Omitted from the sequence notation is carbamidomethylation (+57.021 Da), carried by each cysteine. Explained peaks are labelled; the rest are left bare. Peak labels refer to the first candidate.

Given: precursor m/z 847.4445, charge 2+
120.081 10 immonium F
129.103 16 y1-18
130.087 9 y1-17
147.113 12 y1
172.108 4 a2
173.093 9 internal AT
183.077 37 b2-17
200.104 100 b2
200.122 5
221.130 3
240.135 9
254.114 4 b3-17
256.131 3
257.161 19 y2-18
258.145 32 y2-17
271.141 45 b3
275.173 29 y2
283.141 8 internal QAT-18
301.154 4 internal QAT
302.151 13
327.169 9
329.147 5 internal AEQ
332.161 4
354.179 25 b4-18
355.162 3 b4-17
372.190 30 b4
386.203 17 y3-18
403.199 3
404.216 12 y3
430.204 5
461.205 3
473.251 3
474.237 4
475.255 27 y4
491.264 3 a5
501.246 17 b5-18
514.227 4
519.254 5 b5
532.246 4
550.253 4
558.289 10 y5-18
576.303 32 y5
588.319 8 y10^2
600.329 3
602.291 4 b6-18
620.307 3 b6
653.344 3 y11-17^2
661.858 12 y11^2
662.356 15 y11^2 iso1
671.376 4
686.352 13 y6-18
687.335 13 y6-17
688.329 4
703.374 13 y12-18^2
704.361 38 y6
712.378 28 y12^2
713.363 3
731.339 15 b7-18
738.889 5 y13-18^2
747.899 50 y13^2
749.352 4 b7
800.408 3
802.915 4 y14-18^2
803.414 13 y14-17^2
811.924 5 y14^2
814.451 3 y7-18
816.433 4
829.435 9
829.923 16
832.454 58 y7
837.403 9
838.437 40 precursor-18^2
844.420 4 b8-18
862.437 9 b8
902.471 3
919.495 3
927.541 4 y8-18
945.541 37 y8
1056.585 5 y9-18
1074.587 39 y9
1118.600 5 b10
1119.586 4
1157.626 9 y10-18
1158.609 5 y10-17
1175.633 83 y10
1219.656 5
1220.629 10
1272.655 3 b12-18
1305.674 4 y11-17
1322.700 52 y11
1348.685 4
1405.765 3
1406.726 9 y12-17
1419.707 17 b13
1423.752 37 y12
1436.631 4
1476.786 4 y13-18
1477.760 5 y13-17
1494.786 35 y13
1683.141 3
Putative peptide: AQATFTEIKQTAEQK
Reliability: 0.99
Close rivals: none in contention
Formula: C73H120N20O26 | Theoretical neutral mass: 1692.8683 Da | Precursor mass error: +3.6 ppm | Intensity explained: 88% | Source protein: Complexin-4 (CPLX4, Q7Z7G2) | Protein positions: 142-156 | Taxon: Homo sapiens

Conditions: Taxonomy: Homo sapiens. The digest was prepared with trypsin. Fragmentation was carried out by HCD.